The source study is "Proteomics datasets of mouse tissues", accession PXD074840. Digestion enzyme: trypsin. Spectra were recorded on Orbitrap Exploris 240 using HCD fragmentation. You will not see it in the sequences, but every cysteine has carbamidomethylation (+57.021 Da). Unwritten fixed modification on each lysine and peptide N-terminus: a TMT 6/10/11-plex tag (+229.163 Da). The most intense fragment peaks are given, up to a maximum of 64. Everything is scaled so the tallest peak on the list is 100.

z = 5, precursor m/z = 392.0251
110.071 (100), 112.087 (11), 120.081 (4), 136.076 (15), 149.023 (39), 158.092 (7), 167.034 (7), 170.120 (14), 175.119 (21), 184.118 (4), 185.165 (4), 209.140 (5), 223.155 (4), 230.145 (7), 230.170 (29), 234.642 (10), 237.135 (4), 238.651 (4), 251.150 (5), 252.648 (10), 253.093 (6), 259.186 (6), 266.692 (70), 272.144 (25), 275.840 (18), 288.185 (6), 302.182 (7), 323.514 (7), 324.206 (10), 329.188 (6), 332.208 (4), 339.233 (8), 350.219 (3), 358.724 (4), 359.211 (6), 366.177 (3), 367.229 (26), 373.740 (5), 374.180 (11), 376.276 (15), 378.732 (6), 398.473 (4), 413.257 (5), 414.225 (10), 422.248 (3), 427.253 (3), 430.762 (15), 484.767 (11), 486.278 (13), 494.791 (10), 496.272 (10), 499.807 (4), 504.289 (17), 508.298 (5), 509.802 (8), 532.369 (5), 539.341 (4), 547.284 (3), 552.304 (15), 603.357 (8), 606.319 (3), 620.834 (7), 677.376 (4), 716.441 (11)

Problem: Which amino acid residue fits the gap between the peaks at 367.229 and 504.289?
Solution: gap=137.060; residue=histidine (H); residue mass=137.059

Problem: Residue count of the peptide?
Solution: Its length is 12 residues.

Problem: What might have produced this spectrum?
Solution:
  HHVLHDQNVDKR | 99%

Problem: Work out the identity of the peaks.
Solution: {"imm H": 110.071, "imm R-NH3": 112.087, "y1-NH3": 158.092, "y1": 175.119, "b1 2+": 184.118, "internal HV-CO": 209.140, "internal LH-CO": 223.155, "whole tag": 230.170, "internal HV": 237.135, "internal LH": 251.150, "b2 2+": 252.648, "internal HD": 253.093, "y2 2+": 266.692, "b3 2+": 302.182, "b6 3+": 323.514, "y3 2+": 324.206, "a1": 339.233, "internal HVL": 350.219, "b4 2+": 358.724, "internal LHD": 366.177, "b1": 367.229, "y4 2+": 373.740, "y8 3+": 414.225, "y5-NH3 2+": 422.248, "b5 2+": 427.253, "y5 2+": 430.762, "b6 2+": 484.767, "b2-H2O": 486.278, "y6 2+": 494.791, "b2": 504.289, "y7 2+": 552.304, "b3": 603.357, "y8 2+": 620.834, "y9 2+": 677.376, "b4": 716.441}

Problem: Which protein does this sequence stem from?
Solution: 2-oxoglutarate dehydrogenase complex component E1 (Ogdh, Q60597), residues 687 to 698.

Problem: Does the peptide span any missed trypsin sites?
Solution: The count is 1, after K11.

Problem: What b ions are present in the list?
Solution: b1, b2, b3, b4, b5 and b6.